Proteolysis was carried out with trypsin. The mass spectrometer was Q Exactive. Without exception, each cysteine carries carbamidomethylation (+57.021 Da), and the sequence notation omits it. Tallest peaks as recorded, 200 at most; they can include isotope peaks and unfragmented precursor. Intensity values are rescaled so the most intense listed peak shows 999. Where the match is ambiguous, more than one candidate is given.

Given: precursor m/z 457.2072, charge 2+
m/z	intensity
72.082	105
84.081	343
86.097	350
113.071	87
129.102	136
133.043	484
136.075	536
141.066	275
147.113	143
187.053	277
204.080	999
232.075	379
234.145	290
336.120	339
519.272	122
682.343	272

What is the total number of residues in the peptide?
Residues: 8.

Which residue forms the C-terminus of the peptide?
K, lysine.

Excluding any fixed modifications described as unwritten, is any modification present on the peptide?
The answer is no.

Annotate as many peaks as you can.
84.081,imm. K-NH3
86.097,imm. L/I
129.102,y1-H2O
133.043,a1
136.075,imm. Y
147.113,y1
204.080,a2
232.075,b2
234.145,y2
336.120,int(YGD)
519.272,y5
682.343,y6

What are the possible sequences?
CAYGDISK (0.99)

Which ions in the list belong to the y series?
y1, y2, y5 and y6.